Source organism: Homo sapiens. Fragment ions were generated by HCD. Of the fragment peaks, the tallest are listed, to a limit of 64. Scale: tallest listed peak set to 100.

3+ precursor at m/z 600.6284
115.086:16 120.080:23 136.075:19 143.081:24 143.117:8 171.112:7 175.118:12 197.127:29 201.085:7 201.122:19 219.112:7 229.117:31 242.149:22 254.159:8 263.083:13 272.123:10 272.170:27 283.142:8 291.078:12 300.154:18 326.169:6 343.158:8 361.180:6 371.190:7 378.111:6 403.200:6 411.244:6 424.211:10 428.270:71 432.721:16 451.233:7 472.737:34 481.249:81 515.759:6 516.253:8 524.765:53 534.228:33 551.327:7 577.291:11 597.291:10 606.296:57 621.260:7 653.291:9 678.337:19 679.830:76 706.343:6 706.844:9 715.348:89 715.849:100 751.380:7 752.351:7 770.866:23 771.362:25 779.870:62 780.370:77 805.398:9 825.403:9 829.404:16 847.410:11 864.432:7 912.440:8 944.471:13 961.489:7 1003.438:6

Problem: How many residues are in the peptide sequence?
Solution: A total of 16 residues.

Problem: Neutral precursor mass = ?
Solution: The value is 1798.863 Da, the product of (m/z − 1.00728) and 3.

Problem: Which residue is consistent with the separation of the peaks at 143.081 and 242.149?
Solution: Gap of 99.068 observed, consistent with residue mass 99.068 for valine (V).

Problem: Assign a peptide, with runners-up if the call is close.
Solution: {"AAVEAFYSPPSHDRPR": "confident"}

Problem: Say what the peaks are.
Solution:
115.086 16 a2
120.080 23 Imm-F
136.075 19 Imm-Y
143.081 24 b2
143.117 8 int AV-CO
171.112 7 int AV
175.118 12 y1
197.127 29 unassigned
201.085 7 int EA
201.122 19 int VE-CO
219.112 7 int AF
229.117 31 int VE
242.149 22 b3
254.159 8 y2-H2O
263.083 13 unassigned
272.123 10 unassigned
272.170 27 y2
283.142 8 unassigned
291.078 12 unassigned
300.154 18 int AVE
326.169 6 unassigned
343.158 8 unassigned
361.180 6 unassigned
371.190 7 b4
378.111 6 unassigned
403.200 6 unassigned
411.244 6 y3-NH3
424.211 10 unassigned
428.270 71 y3
432.721 16 y7++
451.233 7 unassigned
472.737 34 y8-NH3++
481.249 81 y8++
515.759 6 y9-H2O++
516.253 8 y9-NH3++
524.765 53 y9++
534.228 33 int PPSHD
551.327 7 unassigned
577.291 11 unassigned
597.291 10 y10-H2O++
606.296 57 y10++
621.260 7 unassigned
653.291 9 unassigned
678.337 19 unassigned
679.830 76 y11++
706.343 6 y12-H2O++
706.844 9 y12-H2O++ 13C
715.348 89 y12++
715.849 100 y12++ 13C
751.380 7 unassigned
752.351 7 b7
770.866 23 y13-H2O++
771.362 25 y13-NH3++
779.870 62 y13++
780.370 77 y13++ 13C
805.398 9 unassigned
825.403 9 unassigned
829.404 16 y14++
847.410 11 y7-NH3
864.432 7 y7
912.440 8 unassigned
944.471 13 y8-NH3
961.489 7 y8
1003.438 6 unassigned

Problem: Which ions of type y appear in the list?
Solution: y1, y2, y3, y7, y8, y9, y10, y11, y12, y13 and y14.